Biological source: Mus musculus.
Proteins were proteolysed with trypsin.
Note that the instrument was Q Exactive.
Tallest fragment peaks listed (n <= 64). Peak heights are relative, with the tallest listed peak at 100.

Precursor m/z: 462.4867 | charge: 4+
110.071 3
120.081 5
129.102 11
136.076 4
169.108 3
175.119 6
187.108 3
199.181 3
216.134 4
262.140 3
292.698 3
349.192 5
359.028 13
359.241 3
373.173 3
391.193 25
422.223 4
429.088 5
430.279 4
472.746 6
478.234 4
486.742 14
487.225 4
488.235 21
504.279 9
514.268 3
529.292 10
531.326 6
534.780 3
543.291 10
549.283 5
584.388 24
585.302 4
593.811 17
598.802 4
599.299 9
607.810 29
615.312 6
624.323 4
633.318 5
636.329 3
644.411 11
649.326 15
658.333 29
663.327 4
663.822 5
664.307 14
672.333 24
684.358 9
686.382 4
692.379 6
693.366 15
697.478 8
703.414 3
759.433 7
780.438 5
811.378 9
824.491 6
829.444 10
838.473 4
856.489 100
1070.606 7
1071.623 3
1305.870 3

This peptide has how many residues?
The peptide has 15 residues.

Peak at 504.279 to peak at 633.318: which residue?
The gap is 129.039, which matches glutamate (E), residue mass 129.043.

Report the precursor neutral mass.
1845.918 Da [(m/z − 1.00728) × 4].

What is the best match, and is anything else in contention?
1) QRSDLSRELEEISER [99%]

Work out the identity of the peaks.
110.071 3 none
120.081 5 none
129.102 11 none
136.076 4 none
169.108 3 none
175.119 6 y1
187.108 3 none
199.181 3 none
216.134 4 none
262.140 3 none
292.698 3 none
349.192 5 none
359.028 13 none
359.241 3 none
373.173 3 y6-NH3 2+
391.193 25 y3
422.223 4 b7 2+
429.088 5 none
430.279 4 none
472.746 6 none
478.234 4 b8-NH3 2+
486.742 14 b8 2+
487.225 4 b4
488.235 21 none
504.279 9 y4
514.268 3 none
529.292 10 none
531.326 6 none
534.780 3 b9-NH3 2+
543.291 10 b9 2+
549.283 5 none
584.388 24 none
585.302 4 none
593.811 17 none
598.802 4 b10-H2O 2+
599.299 9 b10-NH3 2+
607.810 29 b10 2+
615.312 6 y5-H2O
624.323 4 y10 2+
633.318 5 y5
636.329 3 none
644.411 11 none
649.326 15 none
658.333 29 none
663.327 4 b11-H2O 2+
663.822 5 b11-NH3 2+
664.307 14 none
672.333 24 b11 2+
684.358 9 none
686.382 4 none
692.379 6 none
693.366 15 none
697.478 8 none
703.414 3 none
759.433 7 none
780.438 5 none
811.378 9 none
824.491 6 none
829.444 10 none
838.473 4 none
856.489 100 none
1070.606 7 none
1071.623 3 none
1305.870 3 none